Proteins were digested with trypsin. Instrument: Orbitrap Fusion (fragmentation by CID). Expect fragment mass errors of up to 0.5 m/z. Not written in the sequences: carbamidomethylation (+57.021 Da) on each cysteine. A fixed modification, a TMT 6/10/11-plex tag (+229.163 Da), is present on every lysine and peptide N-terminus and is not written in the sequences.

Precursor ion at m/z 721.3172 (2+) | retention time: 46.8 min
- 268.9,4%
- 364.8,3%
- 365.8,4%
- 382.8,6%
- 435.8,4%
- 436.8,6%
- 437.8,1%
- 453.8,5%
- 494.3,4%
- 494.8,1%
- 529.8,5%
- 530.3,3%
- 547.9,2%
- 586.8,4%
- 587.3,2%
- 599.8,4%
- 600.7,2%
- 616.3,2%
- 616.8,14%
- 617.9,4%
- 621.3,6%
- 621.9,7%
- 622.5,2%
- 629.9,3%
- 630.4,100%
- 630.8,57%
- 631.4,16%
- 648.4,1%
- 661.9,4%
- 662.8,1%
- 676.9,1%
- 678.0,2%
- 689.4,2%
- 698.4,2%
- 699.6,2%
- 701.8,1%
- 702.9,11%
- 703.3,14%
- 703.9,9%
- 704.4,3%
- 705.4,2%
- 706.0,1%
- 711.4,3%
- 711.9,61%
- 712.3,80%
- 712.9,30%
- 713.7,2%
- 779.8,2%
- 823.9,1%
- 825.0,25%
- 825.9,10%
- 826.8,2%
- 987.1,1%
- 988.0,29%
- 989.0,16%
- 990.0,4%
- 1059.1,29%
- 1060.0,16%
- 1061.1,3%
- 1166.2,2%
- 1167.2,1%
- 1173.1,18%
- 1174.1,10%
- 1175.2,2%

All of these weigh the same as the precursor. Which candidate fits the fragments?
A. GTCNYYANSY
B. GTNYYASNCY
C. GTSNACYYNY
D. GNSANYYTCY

Answer A: GTCNYYANSY. Matched b and y ions stand at 11 for A, 0 for B, 1 for C and 0 for D.

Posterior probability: 98%
Explained peaks:
- y2, 268.9
- y3-H2O, 364.8
- y3-NH3, 365.8
- y3, 382.8
- y4-H2O, 435.8
- y4-NH3, 436.8
- y4-NH3 13C, 437.8
- y4, 453.8
- b3-H2O, 529.8
- y5-NH3, 599.8
- y5-NH3 13C, 600.7
- y5, 616.8
- y5 13C, 617.9
- b4, 661.9
- b4 13C, 662.8
- precursor-H2O²⁺, 712.3
- y6, 779.8
- b5, 825.0
- b5 13C, 825.9
- b6, 988.0
- b6 13C, 989.0
- b7, 1059.1
- b7 13C, 1060.0
- b8, 1173.1
- b8 13C, 1174.1